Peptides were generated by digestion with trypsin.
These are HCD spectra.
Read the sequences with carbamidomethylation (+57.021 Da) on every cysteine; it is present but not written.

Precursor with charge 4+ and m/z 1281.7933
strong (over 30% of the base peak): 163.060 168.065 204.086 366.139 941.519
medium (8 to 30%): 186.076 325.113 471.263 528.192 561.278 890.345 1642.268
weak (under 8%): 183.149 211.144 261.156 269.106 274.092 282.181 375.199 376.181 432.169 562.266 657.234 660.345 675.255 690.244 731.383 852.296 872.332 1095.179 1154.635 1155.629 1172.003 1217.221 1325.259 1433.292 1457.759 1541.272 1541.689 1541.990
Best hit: no peptide assigned
Observed mass: 5123.144 Da